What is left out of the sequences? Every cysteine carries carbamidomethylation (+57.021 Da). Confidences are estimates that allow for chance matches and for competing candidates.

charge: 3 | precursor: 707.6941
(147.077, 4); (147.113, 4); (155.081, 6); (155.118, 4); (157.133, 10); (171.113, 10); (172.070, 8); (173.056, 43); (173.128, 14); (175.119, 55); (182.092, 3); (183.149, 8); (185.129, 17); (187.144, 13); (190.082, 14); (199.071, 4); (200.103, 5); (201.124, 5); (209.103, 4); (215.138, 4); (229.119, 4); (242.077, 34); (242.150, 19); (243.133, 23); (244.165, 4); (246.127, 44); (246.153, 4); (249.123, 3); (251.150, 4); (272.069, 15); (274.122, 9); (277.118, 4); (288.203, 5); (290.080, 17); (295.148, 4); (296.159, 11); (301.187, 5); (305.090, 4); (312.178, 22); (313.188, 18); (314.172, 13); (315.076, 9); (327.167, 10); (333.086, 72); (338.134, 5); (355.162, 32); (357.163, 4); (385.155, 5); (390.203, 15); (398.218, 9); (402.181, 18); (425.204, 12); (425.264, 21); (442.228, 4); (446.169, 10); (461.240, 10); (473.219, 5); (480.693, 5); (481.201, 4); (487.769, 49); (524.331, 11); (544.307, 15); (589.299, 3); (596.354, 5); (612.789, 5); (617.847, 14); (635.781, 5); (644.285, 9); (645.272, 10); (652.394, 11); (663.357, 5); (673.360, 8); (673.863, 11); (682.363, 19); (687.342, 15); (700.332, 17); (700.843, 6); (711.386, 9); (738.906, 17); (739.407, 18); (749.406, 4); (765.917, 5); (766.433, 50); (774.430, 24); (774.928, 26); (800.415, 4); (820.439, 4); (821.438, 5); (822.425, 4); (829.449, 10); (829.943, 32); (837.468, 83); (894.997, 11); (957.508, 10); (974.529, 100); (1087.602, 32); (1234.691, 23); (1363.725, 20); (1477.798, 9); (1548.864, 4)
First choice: (carb)-ECLQALEFLHANQVIHR 99%
Formula: C92H145N29O27S; Calculated monoisotopic mass: 2120.0585 Da; Matched intensity: 75%; Source protein: Serine/threonine-protein kinase PAK 2 (PAK2, Q13177); Position in protein: 351-367; Organism: Homo sapiens
Identified fragments: 175.119 is y(1), 312.178 is y(2), 425.264 is y(3), 524.331 is y(4), 652.394 is y(5), 766.433 is y(6), 837.468 is y(7), 974.529 is y(8), 487.769 is y(8)^2, 1087.602 is y(9), 544.307 is y(9)^2, 1234.691 is y(10), 617.847 is y(10)^2, 1363.725 is y(11), 682.363 is y(11)^2, 738.906 is y(12)^2, 774.430 is y(13)^2, 894.997 is y(15)^2, 173.056 is b(1), 333.086 is b(2), 446.169 is b(3), 645.272 is b(5), 295.148 is y(2)-NH3, 749.406 is y(6)-NH3, 820.439 is y(7)-NH3, 957.508 is y(8)-NH3, 673.360 is y(11)-H2O^2, 765.917 is y(13)-NH3^2, 829.449 is y(14)-H2O^2, 829.943 is y(14)-NH3^2, 315.076 is b(2)-H2O, 305.090 is a(2), 157.133 is int. AL-CO, 185.129 is int. AL, 200.103 is int. QA, 209.103 is int. HA, 215.138 is int. LE-CO, 242.150 is int. LQ, 243.133 is int. LE, 246.127 is int. CL-CO, 249.123 is int. EF-CO, 251.150 is int. LH, 274.122 is int. CL, 277.118 is int. EF, 296.159 is int. ALE-H2O, 313.188 is int. LQA, 314.172 is int. ALE, 390.203 is int. LEF, 398.218 is int. FLH, 402.181 is int. CLQ, 442.228 is int. QALE, 461.240 is int. ALEF, 473.219 is int. CLQA, 673.863 is y(11)-H2O^2 M+1, 739.407 is y(12)^2 M+1, 774.928 is y(13)^2 M+1

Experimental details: This one is from Homo sapiens. Recorded for this sample: material: lung tissue; clinical group: adjacent non-tumor lung; method: label-free LC-MS/MS, Q Exactive, basic reversed-phase fractionation; fraction: bRPLC fraction 06. Digestion: trypsin. Fragmented by HCD.